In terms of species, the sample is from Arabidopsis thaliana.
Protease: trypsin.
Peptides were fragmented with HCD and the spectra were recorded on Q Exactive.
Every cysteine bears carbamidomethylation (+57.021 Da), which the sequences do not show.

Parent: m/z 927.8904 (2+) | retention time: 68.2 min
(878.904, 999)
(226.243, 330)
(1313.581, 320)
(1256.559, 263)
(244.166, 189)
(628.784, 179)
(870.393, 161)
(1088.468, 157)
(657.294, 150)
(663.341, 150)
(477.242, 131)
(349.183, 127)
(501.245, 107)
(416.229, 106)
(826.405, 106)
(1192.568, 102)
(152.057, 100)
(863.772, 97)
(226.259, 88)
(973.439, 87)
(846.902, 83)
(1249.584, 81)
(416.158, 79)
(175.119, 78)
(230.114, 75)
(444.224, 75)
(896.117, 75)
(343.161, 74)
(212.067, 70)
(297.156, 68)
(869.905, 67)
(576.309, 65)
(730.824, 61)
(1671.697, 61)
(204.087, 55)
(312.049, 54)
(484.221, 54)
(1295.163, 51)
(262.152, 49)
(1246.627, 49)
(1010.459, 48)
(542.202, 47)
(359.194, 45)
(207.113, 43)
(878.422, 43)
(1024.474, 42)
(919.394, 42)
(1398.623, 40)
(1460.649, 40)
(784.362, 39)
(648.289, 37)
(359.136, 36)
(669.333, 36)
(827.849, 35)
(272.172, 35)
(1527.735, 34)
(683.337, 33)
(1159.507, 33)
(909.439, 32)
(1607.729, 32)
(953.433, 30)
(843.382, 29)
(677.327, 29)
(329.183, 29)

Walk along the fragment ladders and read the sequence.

The uncharged mass of the precursor at m/z 927.8904 (2+) is 1853.766 Da.

y-ion series, C-terminus onward, starting at 19.018 (water plus a proton):
y1 175.119: +156.101 = R
y2 262.152: +87.033 = S
y3 349.183: +87.031 = S
y4 477.242: +128.059 = Q
y5 576.309: +99.067 = V
y6 663.341: +87.032 = S
y7 826.405: +163.064 = Y
y8 973.439: +147.034 = M(+15.99)
y9 1088.468: +115.029 = D
y10 1159.507: +71.039 = A
y11 1256.559: +97.052 = P
y12 1313.581: +57.022 = G
y13 1460.649: +147.068 = F
Taking the last y ion from MH+ leaves 394.12 = residues not identified by this step

The steps fix <gap 394.12>FGPADM[Oxidation]YSVQSSR, where a mass stands for residues that they leave open.

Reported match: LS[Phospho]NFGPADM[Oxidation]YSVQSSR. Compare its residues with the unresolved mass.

- LS[Phospho]N: calculated 394.125, observed 394.12
Calculated mass 1853.766 Da; observed 1853.766 Da.

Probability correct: 99%
Marked peaks:
175.119	y1
262.152	y2
297.156	b3-H3PO4
349.183	y3
444.224	b4-H3PO4
477.242	y4
501.245	b5-H3PO4
542.202	b4
576.309	y5
628.784	y11²⁺
648.289	y12-H2O²⁺
657.294	y12²⁺
663.341	y6
669.333	b7-H3PO4
730.824	y13²⁺
784.362	b8-H3PO4
826.405	y7
878.904	precursor-H3PO4²⁺
909.439	y8-CH4SO
973.439	y8
1024.474	y9-CH4SO
1088.468	y9
1159.507	y10
1192.568	y11-CH4SO
1249.584	y12-CH4SO
1256.559	y11
1313.581	y12
1460.649	y13